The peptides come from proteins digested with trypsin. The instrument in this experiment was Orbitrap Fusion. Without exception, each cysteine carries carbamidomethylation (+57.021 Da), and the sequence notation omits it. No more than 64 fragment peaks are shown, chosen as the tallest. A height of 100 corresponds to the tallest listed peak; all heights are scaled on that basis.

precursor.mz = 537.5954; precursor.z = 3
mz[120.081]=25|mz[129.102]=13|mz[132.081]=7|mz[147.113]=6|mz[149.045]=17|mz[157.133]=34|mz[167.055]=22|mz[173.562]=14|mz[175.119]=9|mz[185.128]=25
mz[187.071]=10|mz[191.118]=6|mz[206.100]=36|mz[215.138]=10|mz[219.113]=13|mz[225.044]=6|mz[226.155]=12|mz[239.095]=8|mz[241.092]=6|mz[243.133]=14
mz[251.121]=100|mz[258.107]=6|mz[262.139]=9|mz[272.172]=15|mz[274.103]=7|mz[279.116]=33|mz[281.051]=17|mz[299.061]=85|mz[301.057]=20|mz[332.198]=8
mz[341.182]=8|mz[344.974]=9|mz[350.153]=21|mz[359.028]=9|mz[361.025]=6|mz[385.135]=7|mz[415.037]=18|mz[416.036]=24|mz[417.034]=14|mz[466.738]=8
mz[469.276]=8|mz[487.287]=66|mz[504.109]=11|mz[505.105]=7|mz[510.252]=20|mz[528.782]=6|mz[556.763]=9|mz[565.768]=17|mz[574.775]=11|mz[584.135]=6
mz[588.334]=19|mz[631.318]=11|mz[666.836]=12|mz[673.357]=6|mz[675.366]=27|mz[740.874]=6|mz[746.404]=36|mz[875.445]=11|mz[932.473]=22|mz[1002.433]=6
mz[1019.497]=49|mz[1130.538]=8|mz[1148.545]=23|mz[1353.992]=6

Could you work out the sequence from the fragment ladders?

The neutral mass of the precursor (m/z 537.5954, 3+) is 1609.764 Da.

From the C-terminus, the y series, with water plus one proton (19.018) as its origin:
y1 147.113: +128.095 = K
y2 262.139: +115.026 = D
y4 487.287: +225.148 = a gap that could be K + P
y5 588.334: +101.047 = T
y6 675.366: +87.032 = S
y7 746.404: +71.038 = A
y8 875.445: +129.041 = E
y9 932.473: +57.028 = G
y10 1019.497: +87.024 = S
y11 1148.545: +129.048 = E
From the last y ion up to MH+: 462.23 = an unassigned stretch

The b series goes from the N-terminus, and its starting value is a proton (1.007):
b2 279.116: +278.109 = a gap that could be D + Y, or F + M
b3 350.153: +71.037 = A

Across the two ladders, b 350.153 to the complement of y 1148.545: 113.08 = L/I

Combined: (278.109 Da)ALESGEAST(225.148 Da)DK. These steps give only the mass of each gap. Read L as L or I.

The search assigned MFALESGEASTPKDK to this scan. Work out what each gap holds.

Gap 278.109 -> MF (278.109)
Gap 225.148 -> PK (225.148)
The peptide's calculated mass is 1609.766 Da.

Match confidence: 99%
Peak assignments:
y(1) 147.11
y(2) 262.14
y(4) 487.29
y(5) 588.33
y(6) 675.37
y(7) 746.40
y(8) 875.45
y(9) 932.47
y(9)++ 466.74
y(10) 1019.50
y(10)++ 510.25
y(11) 1148.55
y(11)++ 574.78
y(12)++ 631.32
y(13)++ 666.84
b(2) 279.12
b(3) 350.15
y(1)-H2O 129.10
y(4)-H2O 469.28
y(11)-H2O 1130.54
y(11)-H2O++ 565.77
a(2) 251.12
AL-CO internal 157.13
AL internal 185.13
GE internal 187.07
FA-CO internal 191.12
LE-CO internal 215.14
FA internal 219.11
PK internal 226.16
LE internal 243.13
GEA internal 258.11
ESG internal 274.10
FAL internal 332.20
PKD internal 341.18
immonium F 120.08